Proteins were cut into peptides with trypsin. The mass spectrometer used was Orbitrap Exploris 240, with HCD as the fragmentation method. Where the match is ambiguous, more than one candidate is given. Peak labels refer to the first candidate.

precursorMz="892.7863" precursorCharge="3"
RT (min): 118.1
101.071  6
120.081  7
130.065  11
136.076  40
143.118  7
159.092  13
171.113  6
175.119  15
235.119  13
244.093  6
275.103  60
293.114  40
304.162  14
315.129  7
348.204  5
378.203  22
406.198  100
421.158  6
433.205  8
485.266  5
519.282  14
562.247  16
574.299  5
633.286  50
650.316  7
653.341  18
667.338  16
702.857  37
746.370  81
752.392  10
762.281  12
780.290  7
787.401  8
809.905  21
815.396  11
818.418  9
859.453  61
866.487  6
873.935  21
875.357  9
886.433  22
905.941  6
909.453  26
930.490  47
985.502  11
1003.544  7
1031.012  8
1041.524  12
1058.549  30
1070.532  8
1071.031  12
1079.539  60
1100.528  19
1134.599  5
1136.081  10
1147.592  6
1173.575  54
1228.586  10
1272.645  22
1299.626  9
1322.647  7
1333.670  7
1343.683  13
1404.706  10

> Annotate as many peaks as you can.
y1 at 175.119, y2 at 304.162, y3 at 433.205, y4 at 562.247, y5 at 633.286, y6 at 746.370, y7 at 859.453, y8 at 930.490, y9 at 1058.549, y10 at 1173.575, y11 at 1272.645, y12 at 1343.683, y16^2 at 905.941, y18^2 at 1031.012, y19^2 at 1079.539, y20^2 at 1136.081, b2 at 293.114, b3 at 406.198, b4 at 519.282, b8 at 1003.544, b10 at 1147.592, b10^2 at 574.299, b11 at 1333.670, b11^2 at 667.338, b12 at 1404.706, b12^2 at 702.857, b13^2 at 752.392, b14^2 at 809.905, b15^2 at 873.935, b16^2 at 909.453, y9-NH3 at 1041.524, y19-H2O^2 at 1070.532, y19-NH3^2 at 1071.031, b2-H2O at 275.103, a3 at 378.203, internal AV-CO at 143.118, internal AV at 171.113, internal PH at 235.119, internal DQ at 244.093, internal DQA at 315.129, internal LPH at 348.204, internal PHLH at 485.266, Q immonium at 101.071, Y immonium at 136.076, W immonium at 159.092

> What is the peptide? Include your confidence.
(+42.01)-SYLLPHLHSGWAVDQAILAEEER, almost certain

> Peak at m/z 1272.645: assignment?
The peak at m/z 1272.645 is the ion y11, which here means the last 11 residues (VDQAILAEEER), charge 1+.

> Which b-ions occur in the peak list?
b2, b3, b4, b8, b10, b11, b12, b13, b14, b15 and b16.